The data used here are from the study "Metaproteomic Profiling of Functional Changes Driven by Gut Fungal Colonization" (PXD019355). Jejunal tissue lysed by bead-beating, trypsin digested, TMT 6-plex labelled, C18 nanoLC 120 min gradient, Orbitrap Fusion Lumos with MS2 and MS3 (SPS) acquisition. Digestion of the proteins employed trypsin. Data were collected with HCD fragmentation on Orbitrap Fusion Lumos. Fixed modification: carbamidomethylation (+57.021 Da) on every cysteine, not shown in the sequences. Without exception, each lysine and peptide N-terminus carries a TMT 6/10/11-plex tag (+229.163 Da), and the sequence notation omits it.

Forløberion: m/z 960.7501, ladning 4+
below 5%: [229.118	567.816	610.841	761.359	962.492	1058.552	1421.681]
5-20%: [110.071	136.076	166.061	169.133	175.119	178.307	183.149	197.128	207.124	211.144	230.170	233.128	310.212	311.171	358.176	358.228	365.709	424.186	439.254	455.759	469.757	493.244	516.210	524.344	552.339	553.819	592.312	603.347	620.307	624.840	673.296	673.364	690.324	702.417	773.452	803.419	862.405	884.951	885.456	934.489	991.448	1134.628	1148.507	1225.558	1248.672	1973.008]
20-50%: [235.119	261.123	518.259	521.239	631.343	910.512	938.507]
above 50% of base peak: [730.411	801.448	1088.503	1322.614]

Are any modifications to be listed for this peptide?
No, there is none to report.

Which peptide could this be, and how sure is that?
QCIVAHPVNPPYYVPLVELVPHPETAPATMDR
Confidence: secure, 99%
Runners-up: none in contention

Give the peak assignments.
m/z 175.119: y1 +R
m/z 690.324: y6
m/z 761.359: y7 +A
m/z 862.405: y8 +T
m/z 991.448: y9 +E
m/z 1088.503: y10 +P
m/z 1225.558: y11 +H
m/z 1322.614: y12 +P
m/z 1421.681: y13 +V
m/z 1973.008: y18
m/z 358.228: b1 +Q
m/z 518.259: b2 +C
m/z 631.343: b3 +I
m/z 730.411: b4 +V
m/z 801.448: b5 +A
m/z 938.507: b6 +H
m/z 469.757: b6(2+)
m/z 1134.628: b8 +PV
m/z 567.816: b8(2+)
m/z 1248.672: b9 +N
m/z 624.840: b9(2+)
m/z 673.364: b10(2+) +P
m/z 803.419: b12(2+) +PY
m/z 884.951: b13(2+) +Y
m/z 934.489: b14(2+) +V
m/z 673.296: y6-NH3
m/z 603.347: a3
m/z 702.417: a4
m/z 773.452: a5
m/z 910.512: a6
m/z 169.133: int PV-CO
m/z 183.149: int PL-CO
m/z 197.128: int PV
m/z 207.124: int HP-CO
m/z 211.144: int PL
m/z 229.118: int VE
m/z 233.128: int PY-CO
m/z 235.119: int HP
m/z 261.123: int PY
m/z 310.212: int VPL
m/z 311.171: int PVN
m/z 358.176: int PPY
m/z 424.186: int PYY
m/z 439.254: int PLVE
m/z 516.210: int PATMD
m/z 521.239: int PPYY
m/z 552.339: int PLVEL
m/z 620.307: int PPYYV
m/z 110.071: imm H
m/z 136.076: imm Y
m/z 230.170: tag ion
m/z 885.456: b13(2+) M+1